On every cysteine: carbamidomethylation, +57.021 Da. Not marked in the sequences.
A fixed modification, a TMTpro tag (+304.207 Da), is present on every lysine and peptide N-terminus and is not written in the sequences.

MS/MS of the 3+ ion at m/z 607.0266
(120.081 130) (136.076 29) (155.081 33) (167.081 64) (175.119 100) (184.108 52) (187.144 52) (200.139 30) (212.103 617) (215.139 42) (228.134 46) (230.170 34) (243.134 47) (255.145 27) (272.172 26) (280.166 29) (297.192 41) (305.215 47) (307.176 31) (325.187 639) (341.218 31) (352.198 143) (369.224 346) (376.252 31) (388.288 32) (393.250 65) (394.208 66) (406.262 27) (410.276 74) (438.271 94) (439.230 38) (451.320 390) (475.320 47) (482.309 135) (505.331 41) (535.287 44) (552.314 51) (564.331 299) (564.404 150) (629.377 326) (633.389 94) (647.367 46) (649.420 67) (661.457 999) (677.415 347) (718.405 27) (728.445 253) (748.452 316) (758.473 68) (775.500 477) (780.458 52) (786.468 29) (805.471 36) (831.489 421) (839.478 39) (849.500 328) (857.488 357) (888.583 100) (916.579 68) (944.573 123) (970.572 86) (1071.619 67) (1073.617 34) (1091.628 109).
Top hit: TTGIATIEVFLPPR (almost certain, 99%)
PTMs: only the fixed ones | Theoretical neutral mass: 1818.0576 Da | Error: +0.2 ppm | Share of listed intensity explained: 47% | From protein: Negative regulator of ubiquitin-like proteins 1 (Nub1, A0ABK0LZ87) | Protein's organism: Rattus norvegicus
Peak annotations: 831.489 [b6-H2O], 857.488 [y7], 677.415 [b4], 369.224 [y3], 849.500 [b6], 629.377 [y5], 748.452 [b5], 564.331 [b3], 728.445 [y6], 352.198 [y3-NH3], 482.309 [y4], 120.081 [immonium F], 944.573 [b7-H2O], 1091.628 [b8], 175.119 [y1], 970.572 [y8], 1071.619 [y9], 649.420 [a4], 187.144 [internal-TI-CO], 243.134 [internal-IE], 305.215 [intact tag], 215.139 [internal-TI], 839.478 [y7-H2O], 1073.617 [b8-H2O], 255.145 [y2-NH3], 406.262 [b1], 272.172 [y2]

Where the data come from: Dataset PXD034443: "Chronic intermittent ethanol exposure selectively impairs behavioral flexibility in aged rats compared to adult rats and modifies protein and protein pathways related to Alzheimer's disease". Sample organism: Rattus norvegicus. Recorded for this sample: material: hippocampus; time: aged (70 weeks old at start); tmt mix: ethanol gavage and water gavage rats; fraction: 13. The proteins underwent trypsin digestion. Spectrometer: Q Exactive HF.